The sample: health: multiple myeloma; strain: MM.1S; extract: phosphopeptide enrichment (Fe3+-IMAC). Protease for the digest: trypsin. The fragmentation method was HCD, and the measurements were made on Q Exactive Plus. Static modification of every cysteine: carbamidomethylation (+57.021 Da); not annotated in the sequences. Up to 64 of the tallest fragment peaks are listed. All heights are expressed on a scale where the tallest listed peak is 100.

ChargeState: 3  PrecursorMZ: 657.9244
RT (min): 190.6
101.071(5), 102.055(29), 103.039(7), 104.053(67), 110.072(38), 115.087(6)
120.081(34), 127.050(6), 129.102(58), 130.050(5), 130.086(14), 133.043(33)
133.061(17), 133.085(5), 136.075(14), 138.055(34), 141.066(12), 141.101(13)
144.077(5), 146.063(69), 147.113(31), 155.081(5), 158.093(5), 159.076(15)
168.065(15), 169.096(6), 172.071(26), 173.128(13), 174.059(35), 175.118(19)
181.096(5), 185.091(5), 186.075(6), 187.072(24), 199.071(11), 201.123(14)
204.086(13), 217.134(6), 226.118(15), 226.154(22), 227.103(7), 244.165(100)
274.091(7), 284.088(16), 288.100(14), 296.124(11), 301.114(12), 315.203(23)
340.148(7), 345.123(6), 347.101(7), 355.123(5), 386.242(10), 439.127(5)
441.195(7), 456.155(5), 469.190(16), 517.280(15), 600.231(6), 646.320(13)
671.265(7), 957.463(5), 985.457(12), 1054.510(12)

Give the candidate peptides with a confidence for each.
(+42.01)-MNGEADCPT(+79.97)DLEMAAPK (0.99)

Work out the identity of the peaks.
102.055  Imm-E
104.053  Imm-M
129.102  y1-18
130.086  y1-17
133.043  Imm-C(cam)
146.063  a1
147.113  y1
174.059  b1
226.154  y2-18
244.165  y2
288.100  b2
301.114  NGE internal
315.203  y3
345.123  b3
347.101  ADC internal
386.242  y4
456.155  b4-18
517.280  y5
646.320  y6